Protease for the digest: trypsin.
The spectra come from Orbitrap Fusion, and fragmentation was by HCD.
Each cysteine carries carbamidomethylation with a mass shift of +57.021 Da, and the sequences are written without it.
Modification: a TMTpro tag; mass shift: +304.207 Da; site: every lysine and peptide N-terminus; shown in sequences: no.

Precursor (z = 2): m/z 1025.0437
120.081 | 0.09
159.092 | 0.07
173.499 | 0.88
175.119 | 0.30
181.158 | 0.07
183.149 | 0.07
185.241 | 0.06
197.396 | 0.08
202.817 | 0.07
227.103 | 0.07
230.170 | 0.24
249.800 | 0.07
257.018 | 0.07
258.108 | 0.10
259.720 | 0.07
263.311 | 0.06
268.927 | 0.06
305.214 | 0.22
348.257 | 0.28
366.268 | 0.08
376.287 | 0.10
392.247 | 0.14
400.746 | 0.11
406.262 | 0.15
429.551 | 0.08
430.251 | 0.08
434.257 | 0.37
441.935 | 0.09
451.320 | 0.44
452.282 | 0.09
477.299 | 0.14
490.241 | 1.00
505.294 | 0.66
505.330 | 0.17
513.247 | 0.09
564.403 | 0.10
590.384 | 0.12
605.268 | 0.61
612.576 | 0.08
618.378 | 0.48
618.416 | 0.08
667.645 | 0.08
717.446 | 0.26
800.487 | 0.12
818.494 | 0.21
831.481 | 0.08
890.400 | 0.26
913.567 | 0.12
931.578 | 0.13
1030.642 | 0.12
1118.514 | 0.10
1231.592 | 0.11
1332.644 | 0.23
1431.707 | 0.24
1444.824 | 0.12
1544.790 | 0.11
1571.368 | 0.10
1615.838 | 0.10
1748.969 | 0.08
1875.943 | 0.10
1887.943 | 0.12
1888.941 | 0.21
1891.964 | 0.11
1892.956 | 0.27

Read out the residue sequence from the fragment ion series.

The neutral mass of the precursor (m/z 1025.0437, 2+) is 2048.073 Da.

The y ladder begins at 19.018 (water plus a proton) and is read from the C-terminus:
y1 175.119: +156.101 = R
y3 490.241: +315.122 = maybe E + W; order not shown
y4 605.268: +115.027 = D
y(n) 890.400: +285.132 = maybe E + R, or V + W; order not shown
y(n) 1118.514: +228.114 = maybe D + L/I, or E + V; order not shown
y(n) 1231.592: +113.078 = L/I
y(n) 1332.644: +101.052 = T
y(n) 1431.707: +99.063 = V
y(n) 1544.790: +113.083 = L/I
y(n) 1615.838: +71.048 = A
Gap between the last y ion and the whole peptide (MH+): 433.24 = E with the terminal +304.21

b series, reading in from the N-terminus, initial value a proton (1.007):
b1 434.257: +433.250 = E with the terminal +304.21
b2 505.294: +71.037 = A
b3 618.378: +113.084 = L/I
b4 717.446: +99.068 = V
b5 818.494: +101.048 = T
b6 931.578: +113.084 = L/I
b7 1030.642: +99.064 = V
b(n) 1444.824: +414.182 = residues left unassigned

Joining the ladders at b 1030.642 and y 890.400: 129.05 = E

These singly charged ions give only part of the sequence: EALVTLVE<285.132>D<315.122>R. L is written for L/I.

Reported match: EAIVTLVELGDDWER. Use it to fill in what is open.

LGD weighs 285.132, for the gap of 285.132.
WE weighs 315.122, for the gap of 315.122.
Whole peptide: calculated 2048.075 Da, measured 2048.073.

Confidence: firm
Peak annotations: 490.241 y3 | 505.294 b2 | 605.268 y4 | 618.378 b3 | 434.257 b1 | 175.119 y1 | 717.446 b4 | 890.400 y7 | 1431.707 y12 | 1332.644 y11 | 305.214 intact tag | 818.494 b5 | 406.262 a1 | 477.299 a2 | 931.578 b6 | 1444.824 b11 | 913.567 b6-H2O | 800.487 b5-H2O | 1030.642 b7 | 590.384 a3 | 1544.790 y13 | 1231.592 y10 | 1615.838 y14 | 1118.514 y9 | 159.092 Imm-W